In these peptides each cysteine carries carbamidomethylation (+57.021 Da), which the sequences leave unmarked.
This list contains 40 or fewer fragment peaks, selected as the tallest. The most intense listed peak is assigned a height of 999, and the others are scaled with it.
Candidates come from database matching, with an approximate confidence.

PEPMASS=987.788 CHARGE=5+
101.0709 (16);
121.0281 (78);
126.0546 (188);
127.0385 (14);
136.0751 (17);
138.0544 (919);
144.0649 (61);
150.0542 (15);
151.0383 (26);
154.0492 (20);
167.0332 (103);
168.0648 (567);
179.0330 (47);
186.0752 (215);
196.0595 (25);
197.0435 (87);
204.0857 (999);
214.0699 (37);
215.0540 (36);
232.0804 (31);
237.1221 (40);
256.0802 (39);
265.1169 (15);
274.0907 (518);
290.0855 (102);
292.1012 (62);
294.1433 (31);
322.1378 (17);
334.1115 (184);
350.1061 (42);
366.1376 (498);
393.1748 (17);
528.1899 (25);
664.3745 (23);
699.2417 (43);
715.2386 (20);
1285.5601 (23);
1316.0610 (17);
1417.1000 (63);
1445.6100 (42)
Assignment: unknown
Neutral mass: 4933.904 Da

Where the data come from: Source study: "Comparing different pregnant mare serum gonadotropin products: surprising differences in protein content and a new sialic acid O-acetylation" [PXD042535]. The sample is from Equus caballus. Recorded for this sample: material: pregnant mare serum gonadotropin product; product: company A. Digest: trypsin. Run on Q Exactive.